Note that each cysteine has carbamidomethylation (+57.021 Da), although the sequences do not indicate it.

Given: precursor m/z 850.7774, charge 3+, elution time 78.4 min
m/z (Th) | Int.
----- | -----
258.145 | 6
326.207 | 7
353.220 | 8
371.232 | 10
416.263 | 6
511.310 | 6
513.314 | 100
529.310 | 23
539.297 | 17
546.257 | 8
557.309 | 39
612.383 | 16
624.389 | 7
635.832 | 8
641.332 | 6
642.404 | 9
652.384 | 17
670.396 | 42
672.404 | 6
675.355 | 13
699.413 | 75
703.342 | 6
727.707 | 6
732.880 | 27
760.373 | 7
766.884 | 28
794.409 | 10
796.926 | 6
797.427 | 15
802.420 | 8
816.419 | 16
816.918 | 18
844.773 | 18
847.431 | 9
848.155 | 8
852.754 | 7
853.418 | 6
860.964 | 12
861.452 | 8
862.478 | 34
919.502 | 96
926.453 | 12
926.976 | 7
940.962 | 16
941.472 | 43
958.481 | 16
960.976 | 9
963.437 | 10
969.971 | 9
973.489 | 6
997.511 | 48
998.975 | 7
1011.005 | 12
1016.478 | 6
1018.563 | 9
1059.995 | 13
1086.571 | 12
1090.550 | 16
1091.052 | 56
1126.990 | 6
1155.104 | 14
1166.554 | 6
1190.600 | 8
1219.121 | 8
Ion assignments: b3+ = 258.15 | b4-H2O+ = 353.22 | b4+ = 371.23 | a5+ = 529.31 | b5-H2O+ = 539.30 | b5+ = 557.31 | b11++ = 635.83 | b6-H2O+ = 652.38 | b6+ = 670.40 | y12-H2O++ = 675.36 | y13++ = 732.88 | b13++ = 766.88 | y14++ = 796.93 | p-H2O+++ = 844.77 | y15++ = 860.96 | y16++ = 940.96 | b8-NH3+ = 941.47 | b8+ = 958.48 | y17++ = 997.51 | y9+ = 1018.56 | b9+ = 1086.57 | y18++ = 1090.55 | y20++ = 1190.60 | y21++ = 1219.12
Suggested sequence: LGSLWLCQKPSFDIGYSVPLRN
Chance of being right: 99%
Close rivals: none
PTMs: only the fixed ones
Elemental formula: C117H180N30O32S
Bond coverage: 11 of 21
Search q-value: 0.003
Precursor neutral mass: 2549.310 Da
Cleavage: one end was not made by the enzyme

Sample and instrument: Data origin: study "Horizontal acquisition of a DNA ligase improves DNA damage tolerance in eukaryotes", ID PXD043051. The biological material was derived from Adineta vaga. Sample conditions: material: whole animal soluble protein extract. Digestion protease: trypsin. Mass spectrometer used: timsTOF Pro.